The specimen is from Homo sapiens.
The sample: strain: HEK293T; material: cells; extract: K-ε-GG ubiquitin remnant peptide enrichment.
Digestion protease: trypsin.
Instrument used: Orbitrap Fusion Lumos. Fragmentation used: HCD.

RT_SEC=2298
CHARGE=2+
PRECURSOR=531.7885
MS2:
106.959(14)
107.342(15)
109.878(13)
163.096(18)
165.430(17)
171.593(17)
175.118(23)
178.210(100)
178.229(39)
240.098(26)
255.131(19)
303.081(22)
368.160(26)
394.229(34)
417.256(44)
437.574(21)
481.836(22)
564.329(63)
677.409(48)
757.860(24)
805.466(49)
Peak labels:
ion	m/z
y1 +R	175.118
y2 +K(gg)	417.256
y3 +F	564.329
y4 +L	677.409
y5 +Q	805.466
b2-18	240.098
b3-18	368.160
Shortlist:
* EQQLFK(gg)R: 0.99
Mods: a diglycine remnant of ubiquitin on K6 | Formula: C46H75N15O14 | Calculated mass: 1061.5618 Da | Precursor error: +0.6 ppm | Intensity explained: 43% | Neutral mass: 1061.562 Da